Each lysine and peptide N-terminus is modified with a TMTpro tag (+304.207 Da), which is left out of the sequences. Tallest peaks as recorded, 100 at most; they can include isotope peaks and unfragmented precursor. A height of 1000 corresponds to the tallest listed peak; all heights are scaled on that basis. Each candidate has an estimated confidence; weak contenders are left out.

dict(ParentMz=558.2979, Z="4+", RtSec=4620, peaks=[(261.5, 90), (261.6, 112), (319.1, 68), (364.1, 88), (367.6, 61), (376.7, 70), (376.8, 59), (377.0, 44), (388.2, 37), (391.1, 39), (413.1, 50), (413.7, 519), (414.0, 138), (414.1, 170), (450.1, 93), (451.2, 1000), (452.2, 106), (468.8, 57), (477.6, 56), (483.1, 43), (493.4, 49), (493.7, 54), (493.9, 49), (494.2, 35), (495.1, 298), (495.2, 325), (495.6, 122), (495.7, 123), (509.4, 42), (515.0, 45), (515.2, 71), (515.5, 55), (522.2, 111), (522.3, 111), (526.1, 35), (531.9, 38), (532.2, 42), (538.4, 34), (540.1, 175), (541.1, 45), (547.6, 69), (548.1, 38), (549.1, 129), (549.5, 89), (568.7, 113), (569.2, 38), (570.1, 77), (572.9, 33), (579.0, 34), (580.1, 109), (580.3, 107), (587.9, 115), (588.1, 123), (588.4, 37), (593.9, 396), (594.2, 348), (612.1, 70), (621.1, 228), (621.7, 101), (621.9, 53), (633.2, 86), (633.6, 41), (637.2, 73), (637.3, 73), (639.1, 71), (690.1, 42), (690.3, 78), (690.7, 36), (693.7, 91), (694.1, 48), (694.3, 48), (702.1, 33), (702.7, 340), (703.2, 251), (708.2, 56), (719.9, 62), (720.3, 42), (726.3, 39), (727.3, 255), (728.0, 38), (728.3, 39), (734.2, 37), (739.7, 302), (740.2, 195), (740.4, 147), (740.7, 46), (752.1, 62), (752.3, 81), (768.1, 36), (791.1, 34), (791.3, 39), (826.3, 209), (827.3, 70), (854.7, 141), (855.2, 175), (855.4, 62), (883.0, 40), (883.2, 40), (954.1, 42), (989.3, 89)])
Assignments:
y1 +K: 451.2
y2 +A: 522.3
y2(2+): 261.6
y3 +D: 637.2
y4 +D: 752.3
y8(2+): 621.1
y9(2+) +Y: 702.7
b3 +GFA: 580.1
b4 +F: 727.3
b5(2+) +V: 413.7
b6 +Y: 989.3
b6(2+): 495.2
b7(2+) +F: 568.7
b8(2+) +E: 633.2
b10(2+) +NV: 739.7
b12(2+) +DD: 855.2
b5 or y11(2+): 826.3
y1+i: 452.2
Putative IDs:
1. GFAFVYFENVDDAK, very strong
Elemental formula: C93[13C]14H154N18[15N]4O29
Calculated mass: 2229.1603 Da
Share of listed intensity explained: 39%
From protein: Transformer-2 protein homolog beta (TRA2B, P62995)
Location: 160-173
Protein's organism: Homo sapiens
Observed mass: 2229.162 Da
Order not fixed by the main ion series: G1-A3, N9-V10

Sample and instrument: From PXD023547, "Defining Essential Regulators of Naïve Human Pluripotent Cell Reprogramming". Sample: Homo sapiens. The sample: material: pluripotent stem cell chromatin; extract: anti-PCGF3+5 chromatin immunoprecipitation (RIME). Proteins were cut into peptides with trypsin. Spectra were acquired by CID fragmentation; the instrument was Orbitrap Fusion Lumos. Fragment tolerance: 0.5 m/z.